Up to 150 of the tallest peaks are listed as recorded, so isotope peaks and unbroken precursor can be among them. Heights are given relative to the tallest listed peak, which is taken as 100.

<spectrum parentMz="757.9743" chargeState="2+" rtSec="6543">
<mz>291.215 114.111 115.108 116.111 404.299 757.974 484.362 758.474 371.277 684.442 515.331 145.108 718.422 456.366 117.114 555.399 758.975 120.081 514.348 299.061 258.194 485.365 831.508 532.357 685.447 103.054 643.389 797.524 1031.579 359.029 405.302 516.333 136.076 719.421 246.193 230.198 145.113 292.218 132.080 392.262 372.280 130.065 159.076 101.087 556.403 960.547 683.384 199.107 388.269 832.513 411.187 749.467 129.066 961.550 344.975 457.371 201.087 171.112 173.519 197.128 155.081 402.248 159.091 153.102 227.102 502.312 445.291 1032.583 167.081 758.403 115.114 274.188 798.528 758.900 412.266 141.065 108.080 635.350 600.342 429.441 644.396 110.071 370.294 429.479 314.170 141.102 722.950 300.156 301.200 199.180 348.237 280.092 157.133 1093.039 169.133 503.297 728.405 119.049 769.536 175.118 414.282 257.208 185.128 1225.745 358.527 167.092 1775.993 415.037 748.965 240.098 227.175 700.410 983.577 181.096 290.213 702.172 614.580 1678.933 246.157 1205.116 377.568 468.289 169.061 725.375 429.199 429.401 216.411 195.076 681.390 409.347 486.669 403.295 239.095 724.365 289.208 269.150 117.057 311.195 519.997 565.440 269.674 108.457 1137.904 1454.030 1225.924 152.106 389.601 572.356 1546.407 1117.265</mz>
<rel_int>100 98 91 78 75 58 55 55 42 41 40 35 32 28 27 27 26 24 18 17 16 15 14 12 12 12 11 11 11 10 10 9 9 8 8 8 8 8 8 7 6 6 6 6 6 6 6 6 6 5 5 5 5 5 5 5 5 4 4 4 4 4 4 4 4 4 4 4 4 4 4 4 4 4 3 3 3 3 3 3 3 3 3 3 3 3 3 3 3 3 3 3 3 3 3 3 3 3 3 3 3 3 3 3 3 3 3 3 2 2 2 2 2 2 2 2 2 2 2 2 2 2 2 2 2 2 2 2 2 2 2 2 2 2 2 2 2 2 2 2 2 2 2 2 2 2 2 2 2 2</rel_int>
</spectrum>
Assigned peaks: 291.215 y1 +K[+144.1021], 404.299 y2 +L, 532.357 y3 +Q, 718.422 y4 +E[+57.0215], 831.508 y5 +L, 960.547 y6 +E, 1031.579 y7 +A, 258.194 b1 +[+144.1021]-I, 371.277 b2 +L, 484.362 b3 +L, 555.399 b4 +A, 684.442 b5 +E, 797.524 b6 +L, 274.188 y1-NH3, 514.348 y3-H2O, 515.331 y3-NH3, 700.410 y4-H2O, 230.198 a1, 456.366 a3, 748.965 precursor-H2O++, 757.974 precursor++, 157.133 internal LA-CO, 185.128 internal LA, 199.180 internal LL-CO, 201.087 internal AE, 227.175 internal LL, 300.156 internal LE[+57.0215], 314.170 internal LAE, 411.187 internal ELE[+57.0215]-H2O, 429.199 internal ELE[+57.0215], 145.108 whole tag, 114.111 reporter ion, 115.108 reporter ion, 115.114 reporter ion, 116.111 reporter ion, 117.114 reporter ion, 292.218 y1 isotope, 372.280 b2 isotope, 405.302 y2 isotope, 457.371 a3 isotope, 485.365 b3 isotope, 516.333 y3-NH3 isotope, 556.403 b4 isotope, 685.447 b5 isotope, 719.421 y4 isotope, 758.474 precursor++ isotope, 758.975 precursor++ 2nd isotope, 798.528 b6 isotope, 832.513 y5 isotope, 961.550 y6 isotope, 1032.583 y7 isotope
Possible sequences: {"[+144.1021]-ILLAELE[+57.0215]QLK[+144.1021]": "strong, 90%"}
Mods: an iTRAQ 4-plex tag on the N-terminus, carbamidomethylation on E7 and an iTRAQ 4-plex tag on K10 | Formula: C64[13C]6H123N15[15N]2O19 | Calculated mass: 1513.9323 Da | Intensity explained: 75% | Cleavages seen: 9 of 9 | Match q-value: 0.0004 | From protein: Vimentin (VIM, P08670) | Location: 130-139 | Protein's organism: Homo sapiens

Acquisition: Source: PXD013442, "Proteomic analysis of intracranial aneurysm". Species: Homo sapiens. Recorded for this sample: material: brain vessel tissue; groups in itraq mix: control and three intracranial aneurysm subgroups (pooled). Proteolysis: trypsin. Spectra from LTQ Orbitrap, fragmentation method HCD.